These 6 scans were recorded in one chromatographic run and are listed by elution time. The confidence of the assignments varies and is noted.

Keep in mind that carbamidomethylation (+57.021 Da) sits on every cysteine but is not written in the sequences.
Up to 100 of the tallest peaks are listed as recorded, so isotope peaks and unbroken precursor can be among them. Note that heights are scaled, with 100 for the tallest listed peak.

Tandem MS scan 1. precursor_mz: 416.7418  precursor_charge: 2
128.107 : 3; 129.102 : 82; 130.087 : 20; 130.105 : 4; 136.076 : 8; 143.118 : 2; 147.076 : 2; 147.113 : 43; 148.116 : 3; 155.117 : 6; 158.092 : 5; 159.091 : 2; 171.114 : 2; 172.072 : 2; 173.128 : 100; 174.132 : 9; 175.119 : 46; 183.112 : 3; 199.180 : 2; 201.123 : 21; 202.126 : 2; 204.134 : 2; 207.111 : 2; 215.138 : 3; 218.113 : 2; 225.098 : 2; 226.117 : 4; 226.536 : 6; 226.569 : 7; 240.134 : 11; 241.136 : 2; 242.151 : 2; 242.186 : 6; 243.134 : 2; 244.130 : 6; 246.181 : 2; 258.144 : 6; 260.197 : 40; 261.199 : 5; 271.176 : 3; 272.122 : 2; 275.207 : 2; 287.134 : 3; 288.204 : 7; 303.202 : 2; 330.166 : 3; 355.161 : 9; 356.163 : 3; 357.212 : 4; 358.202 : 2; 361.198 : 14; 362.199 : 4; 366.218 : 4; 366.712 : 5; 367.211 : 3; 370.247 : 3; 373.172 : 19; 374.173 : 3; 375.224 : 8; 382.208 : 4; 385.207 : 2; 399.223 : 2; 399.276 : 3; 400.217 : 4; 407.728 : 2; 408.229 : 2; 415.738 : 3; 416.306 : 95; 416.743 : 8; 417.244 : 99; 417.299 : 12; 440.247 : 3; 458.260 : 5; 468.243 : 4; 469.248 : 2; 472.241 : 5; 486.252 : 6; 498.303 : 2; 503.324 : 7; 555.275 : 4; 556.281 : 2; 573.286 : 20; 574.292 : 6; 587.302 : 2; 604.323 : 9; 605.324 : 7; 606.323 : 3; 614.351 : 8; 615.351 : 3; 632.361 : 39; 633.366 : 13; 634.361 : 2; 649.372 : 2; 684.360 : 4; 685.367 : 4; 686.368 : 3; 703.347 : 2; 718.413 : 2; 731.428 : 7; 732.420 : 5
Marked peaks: y1 = 147.113; y2 = 260.197; y3 = 375.224; y4 = 503.324; y5 = 632.361; y6 = 731.428; y6^2 = 366.218; b2 = 201.123; b3 = 330.166; b4 = 458.260; b5 = 573.286; y1-H2O = 129.102; y1-NH3 = 130.087; y2-H2O = 242.186; y3-H2O = 357.212; y5-H2O = 614.351; b2-H2O = 183.112; b4-H2O = 440.247; b5-H2O = 555.275; a2 = 173.128; precursor^2 = 416.743; internal EK-H2O = 240.134; internal KD = 244.130; internal EK = 258.144; internal EKD-H2O = 355.161; internal EKD = 373.172; internal VEKD = 472.241; internal EKDI = 486.252; y1-H2O 13C = 130.105; y1 13C = 148.116; a2 13C = 174.132; b2 13C = 202.126; internal EK-H2O 13C = 241.136; y2 13C = 261.199; internal EKD-H2O 13C = 356.163; internal EKD 13C = 374.173; b5-H2O 13C = 556.281; b5 13C = 574.292; y5-H2O 13C = 615.351; y5 13C = 633.366
Possible identities:
- TVEKDIK | 99%
Elemental formula: C36H65N9O13; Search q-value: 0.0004; Protein match: Large ribosomal subunit protein uL18 (rplR, H9UD81); Species: Fervidobacterium pennivorans; Measured neutral mass: 831.469 Da; Stretches of unproven order: none

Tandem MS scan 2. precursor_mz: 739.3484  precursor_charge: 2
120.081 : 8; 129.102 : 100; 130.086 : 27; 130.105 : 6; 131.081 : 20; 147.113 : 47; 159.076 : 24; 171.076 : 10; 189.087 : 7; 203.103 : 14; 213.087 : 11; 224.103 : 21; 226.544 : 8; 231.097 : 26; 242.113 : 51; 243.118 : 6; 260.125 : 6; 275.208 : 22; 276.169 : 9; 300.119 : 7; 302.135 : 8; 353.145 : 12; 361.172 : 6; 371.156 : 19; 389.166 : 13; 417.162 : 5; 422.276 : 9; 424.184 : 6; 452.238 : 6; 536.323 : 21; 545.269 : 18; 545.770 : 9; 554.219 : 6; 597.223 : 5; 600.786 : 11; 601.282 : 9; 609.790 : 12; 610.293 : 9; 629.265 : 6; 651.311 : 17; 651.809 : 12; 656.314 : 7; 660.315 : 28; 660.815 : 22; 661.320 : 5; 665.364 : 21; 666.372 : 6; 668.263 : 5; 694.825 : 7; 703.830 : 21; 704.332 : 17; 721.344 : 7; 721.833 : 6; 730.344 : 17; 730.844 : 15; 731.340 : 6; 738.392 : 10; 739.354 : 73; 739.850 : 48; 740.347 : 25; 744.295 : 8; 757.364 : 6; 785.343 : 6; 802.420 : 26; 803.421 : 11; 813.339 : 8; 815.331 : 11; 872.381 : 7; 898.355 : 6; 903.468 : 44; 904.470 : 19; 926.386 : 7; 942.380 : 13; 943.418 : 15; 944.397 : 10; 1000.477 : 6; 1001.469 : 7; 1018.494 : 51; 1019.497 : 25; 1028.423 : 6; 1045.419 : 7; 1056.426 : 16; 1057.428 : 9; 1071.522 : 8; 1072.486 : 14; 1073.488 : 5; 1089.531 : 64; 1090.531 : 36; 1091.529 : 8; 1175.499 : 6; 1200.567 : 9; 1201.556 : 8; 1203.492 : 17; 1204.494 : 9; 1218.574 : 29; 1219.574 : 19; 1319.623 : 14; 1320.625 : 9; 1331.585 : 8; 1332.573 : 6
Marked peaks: y1 = 147.113; y2 = 275.208; y3 = 422.276; y4 = 536.323; y5 = 665.364; y6 = 802.420; y7 = 903.468; y7^2 = 452.238; y8 = 1018.494; y9 = 1089.531; y9^2 = 545.269; y10 = 1218.574; y10^2 = 609.790; y11 = 1319.623; y11^2 = 660.315; y12^2 = 703.830; b2 = 159.076; b3 = 260.125; b4 = 389.166; b8 = 813.339; b9 = 942.380; b10 = 1056.426; b11 = 1203.492; b12 = 1331.585; y1-H2O = 129.102; y1-NH3 = 130.086; y8-H2O = 1000.477; y8-NH3 = 1001.469; y9-H2O = 1071.522; y10-H2O = 1200.567; y10-H2O^2 = 600.786; y11-H2O^2 = 651.311; y12-H2O^2 = 694.825; b3-H2O = 242.113; b4-H2O = 371.156; a2 = 131.081; a4 = 361.172; a8 = 785.343; a10 = 1028.423; a11 = 1175.499; precursor-H2O^2 = 730.344; precursor^2 = 739.354; internal ST-H2O = 171.076; internal ST = 189.087; internal TE-CO = 203.103; internal TE-H2O = 213.087; internal TE = 231.097; internal FK = 276.169; internal TEA = 302.135; internal TEAD = 417.162; imm. F = 120.081; y1-H2O 13C = 130.105; b3-H2O 13C = 243.118; y9^2 13C = 545.770; y10^2 13C = 610.293; y11-H2O^2 13C = 651.809; y11^2 13C = 660.815; y11^2 13C2 = 661.320; y5 13C = 666.372; y12^2 13C = 704.332; precursor-H2O^2 13C = 730.844; precursor-H2O^2 13C2 = 731.340; precursor^2 13C = 739.850; precursor^2 13C2 = 740.347; y6 13C = 803.421; y7 13C = 904.470; y8 13C = 1019.497; b10 13C = 1057.428; y9 13C = 1090.531; y9 13C2 = 1091.529; b11 13C = 1204.494; y10 13C = 1219.574; y11 13C = 1320.625
Possible identities:
- ASTEADTHENFKK | 99%
Elemental formula: C62H96N18O24; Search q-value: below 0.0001; Protein match: Enoyl-(Acyl-carrier-protein) reductase II (Ferpe_0889, H9UBV8); Species: Fervidobacterium pennivorans; Measured neutral mass: 1476.682 Da; Stretches of unproven order: none

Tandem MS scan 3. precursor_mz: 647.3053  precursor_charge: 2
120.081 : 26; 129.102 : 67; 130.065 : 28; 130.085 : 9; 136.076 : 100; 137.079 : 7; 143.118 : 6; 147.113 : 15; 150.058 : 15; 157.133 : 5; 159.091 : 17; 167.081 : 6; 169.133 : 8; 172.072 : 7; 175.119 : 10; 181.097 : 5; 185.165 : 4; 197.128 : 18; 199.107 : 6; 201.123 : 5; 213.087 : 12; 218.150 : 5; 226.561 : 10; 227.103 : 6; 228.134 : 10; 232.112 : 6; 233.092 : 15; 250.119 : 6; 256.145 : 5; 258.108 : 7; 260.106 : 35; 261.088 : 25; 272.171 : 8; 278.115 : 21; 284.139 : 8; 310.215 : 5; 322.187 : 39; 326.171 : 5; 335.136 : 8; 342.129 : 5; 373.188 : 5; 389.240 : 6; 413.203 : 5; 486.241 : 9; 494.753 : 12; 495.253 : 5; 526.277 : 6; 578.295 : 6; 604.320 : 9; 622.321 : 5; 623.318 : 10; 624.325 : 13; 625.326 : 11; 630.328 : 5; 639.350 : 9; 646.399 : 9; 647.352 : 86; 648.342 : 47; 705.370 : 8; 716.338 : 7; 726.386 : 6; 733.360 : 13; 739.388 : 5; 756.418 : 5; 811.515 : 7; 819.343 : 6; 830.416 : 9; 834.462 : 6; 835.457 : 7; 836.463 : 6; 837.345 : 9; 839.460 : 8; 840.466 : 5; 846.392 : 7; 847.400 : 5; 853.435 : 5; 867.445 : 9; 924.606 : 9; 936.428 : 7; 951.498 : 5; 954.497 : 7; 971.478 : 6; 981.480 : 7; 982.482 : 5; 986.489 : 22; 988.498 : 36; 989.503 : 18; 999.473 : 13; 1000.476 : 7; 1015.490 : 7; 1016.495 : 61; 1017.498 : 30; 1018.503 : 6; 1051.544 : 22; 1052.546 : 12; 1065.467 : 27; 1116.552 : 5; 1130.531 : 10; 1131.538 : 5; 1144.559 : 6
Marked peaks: y1 = 150.058; y6 = 846.392; y9 = 1130.531; b2 = 278.115; b3 = 335.136; b5 = 604.320; b6 = 733.360; b7 = 830.416; b8 = 1016.495; b9 = 1144.559; b2-H2O = 260.106; b2-NH3 = 261.088; b6-NH3 = 716.338; b8-NH3 = 999.473; a2 = 250.119; a6 = 705.370; a8 = 988.498; a9 = 1116.552; imm. Y = 136.076; imm. W = 159.091; imm. Y 13C = 137.079; y6 13C = 847.400; a8 13C = 989.503; b8-NH3 13C = 1000.476; b8 13C = 1017.498; b8 13C2 = 1018.503; y9 13C = 1131.538
Possible identities:
- YNGLREPWQM | 99%
Elemental formula: C58H84N16O16S; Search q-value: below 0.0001; Protein match: 2-oxoacid:ferredoxin oxidoreductase, beta subunit (Ferpe_1137, H9UCJ5); Species: Fervidobacterium pennivorans; Measured neutral mass: 1292.596 Da; Stretches of unproven order: none

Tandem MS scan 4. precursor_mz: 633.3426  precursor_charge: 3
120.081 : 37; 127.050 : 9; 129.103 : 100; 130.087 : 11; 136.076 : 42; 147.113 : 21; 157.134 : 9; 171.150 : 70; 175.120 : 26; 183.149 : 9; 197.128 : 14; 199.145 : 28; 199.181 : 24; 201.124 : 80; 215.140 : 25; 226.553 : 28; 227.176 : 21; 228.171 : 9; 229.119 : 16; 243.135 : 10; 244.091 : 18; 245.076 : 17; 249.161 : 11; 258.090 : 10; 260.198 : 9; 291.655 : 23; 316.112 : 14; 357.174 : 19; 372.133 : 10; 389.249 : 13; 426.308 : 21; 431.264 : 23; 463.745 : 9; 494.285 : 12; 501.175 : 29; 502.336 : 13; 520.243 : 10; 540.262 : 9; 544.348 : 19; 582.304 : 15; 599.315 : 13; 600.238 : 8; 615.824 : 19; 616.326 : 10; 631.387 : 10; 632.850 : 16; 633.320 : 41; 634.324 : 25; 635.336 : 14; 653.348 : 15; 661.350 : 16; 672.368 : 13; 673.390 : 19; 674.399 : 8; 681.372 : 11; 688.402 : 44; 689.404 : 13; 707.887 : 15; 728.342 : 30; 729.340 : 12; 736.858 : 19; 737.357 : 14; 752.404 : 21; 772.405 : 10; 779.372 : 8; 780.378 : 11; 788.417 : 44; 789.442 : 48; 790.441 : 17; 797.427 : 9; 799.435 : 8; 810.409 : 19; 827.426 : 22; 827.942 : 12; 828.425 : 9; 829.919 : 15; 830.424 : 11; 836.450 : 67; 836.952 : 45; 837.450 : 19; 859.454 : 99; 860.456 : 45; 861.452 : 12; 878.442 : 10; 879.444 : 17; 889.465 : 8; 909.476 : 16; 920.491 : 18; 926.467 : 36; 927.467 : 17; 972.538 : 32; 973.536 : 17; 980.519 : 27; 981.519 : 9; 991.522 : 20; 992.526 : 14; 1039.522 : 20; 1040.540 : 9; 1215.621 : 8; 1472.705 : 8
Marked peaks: y1 = 147.113; y2 = 260.198; y4 = 431.264; y5 = 544.348; y6 = 673.390; y7 = 788.417; y8 = 859.454; y9 = 972.538; y11 = 1215.621; y13 = 1472.705; y13^2 = 736.858; b2 = 199.145; b4 = 426.308; b7 = 797.427; b8 = 926.467; b8^2 = 463.745; y1-H2O = 129.103; y1-NH3 = 130.087; y11-H2O^2 = 599.315; y13-NH3^2 = 728.342; a2 = 171.150; internal ADE = 316.112; internal PCN = 372.133; internal PCNE = 501.175; y6 13C = 674.399; y13^2 13C = 737.357; y8 13C = 860.456; y8 13C2 = 861.452; b8 13C = 927.467; y9 13C = 973.536
Possible identities:
- VVKVPCNEIADELGNLK | 99%
Elemental formula: C82H140N22O27S; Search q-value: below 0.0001; Protein match: 2-oxoacid:ferredoxin oxidoreductase, gamma subunit (Ferpe_0351, H9UAE9); Species: Fervidobacterium pennivorans; Measured neutral mass: 1897.006 Da; Stretches of unproven order: K3-V4, P5-C6, G14-N15

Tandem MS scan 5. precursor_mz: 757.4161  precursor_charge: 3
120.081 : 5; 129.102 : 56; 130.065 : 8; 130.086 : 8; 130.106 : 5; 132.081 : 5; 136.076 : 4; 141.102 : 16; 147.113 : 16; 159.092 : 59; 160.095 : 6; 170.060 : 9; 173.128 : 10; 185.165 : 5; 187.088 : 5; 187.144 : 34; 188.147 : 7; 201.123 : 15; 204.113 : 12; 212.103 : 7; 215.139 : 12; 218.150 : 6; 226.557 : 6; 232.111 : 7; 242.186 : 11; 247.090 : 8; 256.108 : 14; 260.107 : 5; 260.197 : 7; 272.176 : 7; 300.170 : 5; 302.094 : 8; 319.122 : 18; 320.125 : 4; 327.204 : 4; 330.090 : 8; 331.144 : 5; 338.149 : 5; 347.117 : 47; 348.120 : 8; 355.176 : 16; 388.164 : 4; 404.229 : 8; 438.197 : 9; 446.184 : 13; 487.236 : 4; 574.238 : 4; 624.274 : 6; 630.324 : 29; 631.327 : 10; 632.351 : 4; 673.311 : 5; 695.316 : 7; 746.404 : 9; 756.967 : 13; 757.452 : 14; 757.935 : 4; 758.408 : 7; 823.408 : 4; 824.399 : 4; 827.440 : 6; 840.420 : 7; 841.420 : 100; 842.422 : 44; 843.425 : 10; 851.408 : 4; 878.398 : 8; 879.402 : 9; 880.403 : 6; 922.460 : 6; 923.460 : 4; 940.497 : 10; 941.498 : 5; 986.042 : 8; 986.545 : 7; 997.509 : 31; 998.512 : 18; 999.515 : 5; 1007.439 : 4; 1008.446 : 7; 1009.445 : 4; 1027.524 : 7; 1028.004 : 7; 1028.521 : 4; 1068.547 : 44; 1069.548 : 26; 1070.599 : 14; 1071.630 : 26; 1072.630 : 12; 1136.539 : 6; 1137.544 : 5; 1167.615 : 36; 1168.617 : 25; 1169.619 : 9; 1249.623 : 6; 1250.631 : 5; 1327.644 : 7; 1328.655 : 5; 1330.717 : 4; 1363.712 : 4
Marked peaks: y1 = 147.113; y2 = 260.197; y3^2 = 187.144; y7 = 746.404; y12 = 1330.717; y18^2 = 986.042; b2 = 300.170; b7 = 827.440; y1-H2O = 129.102; y1-NH3 = 130.086; y2-H2O = 242.186; b18-NH3^2 = 997.509; a2 = 272.176; imm. W = 159.092; y1-H2O 13C = 130.106; imm. W 13C = 160.095; y18^2 13C = 986.545
Possible identities:
- IWDANKVIVEDLKNN(+0.98)GSLIK | 90%
- IWDANKVIVEDLKN(+0.98)NGSLIK | 5%
The doubt is over which residue is modified.
Elemental formula: C102H168N26O32; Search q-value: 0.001; Protein match: Isoleucine--tRNA ligase (ileS, Q9XDB4); Species: Fervidobacterium pennivorans; Measured neutral mass: 2269.226 Da; Stretches of unproven order: I1-W2, D3-V7, V9-K13, N14-S17

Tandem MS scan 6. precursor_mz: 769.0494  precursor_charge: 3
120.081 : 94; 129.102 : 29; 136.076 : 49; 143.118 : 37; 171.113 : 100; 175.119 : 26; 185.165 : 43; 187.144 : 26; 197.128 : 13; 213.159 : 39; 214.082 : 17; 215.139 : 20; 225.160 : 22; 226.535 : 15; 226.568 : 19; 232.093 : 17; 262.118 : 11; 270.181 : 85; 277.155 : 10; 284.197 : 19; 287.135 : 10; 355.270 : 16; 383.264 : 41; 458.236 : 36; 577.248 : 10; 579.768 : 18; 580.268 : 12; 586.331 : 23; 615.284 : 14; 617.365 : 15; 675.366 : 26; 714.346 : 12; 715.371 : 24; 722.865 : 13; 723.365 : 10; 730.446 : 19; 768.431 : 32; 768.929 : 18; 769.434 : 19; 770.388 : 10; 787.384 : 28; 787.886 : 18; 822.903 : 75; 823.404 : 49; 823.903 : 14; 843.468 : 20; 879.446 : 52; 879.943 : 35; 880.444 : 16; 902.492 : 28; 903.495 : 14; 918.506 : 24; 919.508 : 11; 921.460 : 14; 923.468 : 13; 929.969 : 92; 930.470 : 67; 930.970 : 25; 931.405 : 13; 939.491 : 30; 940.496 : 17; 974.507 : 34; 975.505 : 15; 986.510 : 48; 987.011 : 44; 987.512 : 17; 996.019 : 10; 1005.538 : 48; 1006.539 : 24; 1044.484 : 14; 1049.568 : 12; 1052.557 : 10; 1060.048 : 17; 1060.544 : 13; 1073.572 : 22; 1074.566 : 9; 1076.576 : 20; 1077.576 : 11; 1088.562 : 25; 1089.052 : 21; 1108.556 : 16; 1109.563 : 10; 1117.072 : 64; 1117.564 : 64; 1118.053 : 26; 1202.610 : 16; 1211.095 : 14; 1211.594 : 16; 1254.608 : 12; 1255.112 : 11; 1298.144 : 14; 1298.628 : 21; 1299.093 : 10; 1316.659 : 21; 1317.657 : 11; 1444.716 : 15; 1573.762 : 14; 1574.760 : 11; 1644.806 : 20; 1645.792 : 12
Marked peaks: y1 = 175.119; y5 = 617.365; y6 = 730.446; y8 = 918.506; y9 = 1005.538; y10 = 1076.576; b6 = 577.248; b10 = 931.405; b11 = 1044.484; b12^2 = 579.768; b13^2 = 615.284; y7-H2O = 843.468; b12^2 13C = 580.268; y8 13C = 919.508; y9 13C = 1006.539; y10 13C = 1077.576
Possible identities:
- SAH(+15.99)GAHPEAGINAASGMLELLSR | 20%
- SAHGAH(+15.99)PEAGINAASGMLELLSR | 20%
The doubt is over which residue is modified.
Measured neutral mass: 2304.126 Da

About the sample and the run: In terms of species, the sample is from Fervidobacterium pennivorans DSM 9078. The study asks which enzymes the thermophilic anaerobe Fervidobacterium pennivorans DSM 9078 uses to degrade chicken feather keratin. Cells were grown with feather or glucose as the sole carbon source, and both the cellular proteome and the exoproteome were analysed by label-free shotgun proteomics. Digested with trypsin. The instrument was Orbitrap Exploris 480.